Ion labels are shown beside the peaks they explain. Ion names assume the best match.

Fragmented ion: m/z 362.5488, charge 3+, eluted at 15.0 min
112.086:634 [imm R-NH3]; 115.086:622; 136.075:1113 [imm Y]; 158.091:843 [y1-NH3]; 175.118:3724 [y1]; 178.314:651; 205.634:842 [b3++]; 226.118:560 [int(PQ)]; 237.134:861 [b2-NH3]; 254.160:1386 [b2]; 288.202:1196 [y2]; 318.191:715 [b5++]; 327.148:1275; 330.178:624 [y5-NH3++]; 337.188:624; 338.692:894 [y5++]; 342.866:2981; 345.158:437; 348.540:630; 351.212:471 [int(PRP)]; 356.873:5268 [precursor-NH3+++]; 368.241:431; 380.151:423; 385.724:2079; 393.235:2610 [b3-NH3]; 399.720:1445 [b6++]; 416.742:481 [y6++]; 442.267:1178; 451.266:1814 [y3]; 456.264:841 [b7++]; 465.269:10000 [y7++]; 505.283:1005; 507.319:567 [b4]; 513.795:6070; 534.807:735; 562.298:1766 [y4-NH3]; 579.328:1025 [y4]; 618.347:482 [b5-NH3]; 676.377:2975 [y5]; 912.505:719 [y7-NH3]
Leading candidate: RPRPQYLR
How sure: 0.99
Modified residues: none | Chemical formula: C48H80N18O11 | Mass error: -0.8 ppm | Explained intensity: 70%

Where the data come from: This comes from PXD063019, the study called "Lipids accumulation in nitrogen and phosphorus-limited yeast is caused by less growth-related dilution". Organisms in this study: Yarrowia lipolytica and Rhodotorula toruloides. The sample: strain: IFO0880; material: cells; method: label-free data-dependent acquisition, Orbitrap Fusion Lumos. Digestion was done with trypsin. MS/MS fragmentation: HCD.